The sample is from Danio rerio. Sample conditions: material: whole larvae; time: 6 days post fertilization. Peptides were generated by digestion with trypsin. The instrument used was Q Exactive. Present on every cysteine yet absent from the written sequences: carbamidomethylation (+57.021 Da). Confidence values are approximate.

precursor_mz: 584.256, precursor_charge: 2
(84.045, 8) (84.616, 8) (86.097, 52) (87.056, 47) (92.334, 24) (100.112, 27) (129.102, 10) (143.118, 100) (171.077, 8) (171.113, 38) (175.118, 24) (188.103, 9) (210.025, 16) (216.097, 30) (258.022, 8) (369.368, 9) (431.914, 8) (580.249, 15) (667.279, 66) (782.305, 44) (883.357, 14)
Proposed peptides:
- GLNTDSGSTCR [99%]
Molecular formula: C43H74N16O20S
Calculated monoisotopic mass: 1166.4986 Da
Protein: Xaa-Pro dipeptidase (pepd, Q7SXT5)
Protein positions: 150-160
Stretches of unproven order: G1-L2, G7-C10
Ions assigned:
mz,ion
175.12,y1
580.25,y5
667.28,y6
782.31,y7
883.36,y8
171.11,b2
143.12,a2
188.10,internal NT-CO
216.10,internal NT
86.10,imm L/I
87.06,imm N